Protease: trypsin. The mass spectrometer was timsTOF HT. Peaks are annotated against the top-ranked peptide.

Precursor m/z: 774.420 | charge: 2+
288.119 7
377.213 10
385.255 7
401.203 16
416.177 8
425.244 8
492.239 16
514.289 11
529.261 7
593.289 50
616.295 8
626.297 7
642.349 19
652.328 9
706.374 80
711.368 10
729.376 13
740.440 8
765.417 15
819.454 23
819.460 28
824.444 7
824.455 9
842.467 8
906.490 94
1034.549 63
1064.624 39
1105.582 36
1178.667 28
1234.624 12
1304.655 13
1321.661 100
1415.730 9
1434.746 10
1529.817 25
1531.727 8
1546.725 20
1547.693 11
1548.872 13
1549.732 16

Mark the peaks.
y3 +TTR 377.213, y4 +D 492.239, y5 +T 593.289, y6 +L 706.374, y7 +L 819.460, y8 +S 906.490, y9 +Q 1034.549, y10 +A 1105.582, y11 +E 1234.624, y12 +S 1321.661, y13 +I 1434.746, b5 514.289, b6 +Q 642.349, b7 +S 729.376, b8 +L 842.467, y12-18^2 652.328, b4-18 425.244, b7-18 711.368, b8-18 824.455, prec-18^2 765.417, internal-SEA 288.119, internal-ISEA 401.203, internal-SEAQ 416.177

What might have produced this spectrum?
IISEAQSLLTDTTR - very high

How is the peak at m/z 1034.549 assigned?
m/z 1034.549 is labelled y9, which refers to the last 9 residues (QSLLTDTTR), charge 1+.

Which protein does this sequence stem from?
UDP-N-acetylglucosamine 2-epimerase (non-hydrolyzing) (D1631_06880, A0A3M7TJP0), residues 331 to 344; the same sequence is also encoded elsewhere (other genes: 1).